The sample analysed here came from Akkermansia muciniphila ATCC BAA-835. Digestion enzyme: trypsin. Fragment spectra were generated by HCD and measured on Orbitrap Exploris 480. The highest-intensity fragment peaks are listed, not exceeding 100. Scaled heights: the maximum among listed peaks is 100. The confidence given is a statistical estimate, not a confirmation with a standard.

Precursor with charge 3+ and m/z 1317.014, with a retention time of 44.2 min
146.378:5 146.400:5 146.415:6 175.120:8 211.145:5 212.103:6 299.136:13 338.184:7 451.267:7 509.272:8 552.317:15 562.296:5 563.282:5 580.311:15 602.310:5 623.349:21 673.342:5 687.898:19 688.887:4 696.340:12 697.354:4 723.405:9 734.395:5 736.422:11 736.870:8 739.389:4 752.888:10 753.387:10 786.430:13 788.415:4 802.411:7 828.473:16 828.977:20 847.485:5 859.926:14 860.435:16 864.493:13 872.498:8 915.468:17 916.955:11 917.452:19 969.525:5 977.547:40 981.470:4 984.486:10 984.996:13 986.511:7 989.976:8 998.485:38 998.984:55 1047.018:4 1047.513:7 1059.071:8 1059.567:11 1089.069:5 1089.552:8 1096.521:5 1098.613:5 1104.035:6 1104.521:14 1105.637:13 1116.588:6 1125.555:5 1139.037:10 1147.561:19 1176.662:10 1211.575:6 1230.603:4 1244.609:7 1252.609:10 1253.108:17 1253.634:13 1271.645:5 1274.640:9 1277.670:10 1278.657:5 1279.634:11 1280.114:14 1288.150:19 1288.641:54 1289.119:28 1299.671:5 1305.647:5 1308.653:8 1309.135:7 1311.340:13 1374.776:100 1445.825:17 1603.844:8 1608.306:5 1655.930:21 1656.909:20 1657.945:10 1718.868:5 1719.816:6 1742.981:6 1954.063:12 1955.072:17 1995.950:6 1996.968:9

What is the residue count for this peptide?
It has 35 residues.

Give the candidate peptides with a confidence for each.
GRMKEAIEAYQNLVDNYPNSPLAPTAQLQIATLYR, firm, 99%

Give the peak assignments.
| m/z | ion |
|---|---|
| 175.120 | y_1 |
| 211.145 | PL internal |
| 212.103 | PN internal |
| 299.136 | PNS internal |
| 338.184 | y_2 |
| 451.267 | y_3 |
| 509.272 | PNSPL internal |
| 552.317 | y_4 |
| 580.311 | PNSPLA internal |
| 602.310 | b_5 |
| 623.349 | y_5 |
| 673.342 | b_6 |
| 687.898 | y_12^2 |
| 696.340 | b_12^2 |
| 723.405 | y_13^2 |
| 736.422 | y_6 |
| 752.888 | b_13^2 |
| 753.387 | b_13^2+i |
| 786.430 | b_7 |
| 802.411 | b_14^2 |
| 828.473 | y_15^2 |
| 828.977 | y_15^2+i |
| 859.926 | b_15^2 |
| 860.435 | b_15^2+i |
| 864.493 | y_7 |
| 915.468 | b_8 |
| 916.955 | b_16^2 |
| 917.452 | b_16^2+i |
| 977.547 | y_18^2 |
| 986.511 | b_9 |
| 989.976 | b_17-NH3^2 |
| 998.485 | b_17^2 |
| 998.984 | b_17^2+i |
| 1047.018 | b_18^2 |
| 1047.513 | b_18^2+i |
| 1059.071 | y_19^2 |
| 1059.567 | y_19^2+i |
| 1104.035 | b_19^2 |
| 1105.637 | y_9 |
| 1139.037 | b_20-NH3^2 |
| 1147.561 | b_20^2 |
| 1176.662 | y_10 |
| 1252.609 | b_22^2 |
| 1253.108 | b_22^2+i |
| 1279.634 | b_23-NH3^2 |
| 1288.150 | b_23^2 |
| 1288.641 | b_23^2+i |
| 1311.340 | precursor-NH3^3 |
| 1374.776 | y_12 |
| 1445.825 | y_13 |
| 1603.844 | b_14 |
| 1655.930 | y_15 |
| 1718.868 | b_15 |
| 1742.981 | y_16 |
| 1954.063 | y_18 |
| 1955.072 | y_18+i |
| 1995.950 | b_17 |
| 1996.968 | b_17+i |

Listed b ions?
b5, b6, b7, b8, b9, b12, b13, b14, b15, b16, b17, b18, b19, b20, b22 and b23.

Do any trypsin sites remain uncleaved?
2 skipped, after R2 and K4.

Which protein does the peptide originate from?
Tetratricopeptide TPR_2 repeat protein (Amuc_0610, B2UPH0), residues 181 to 215.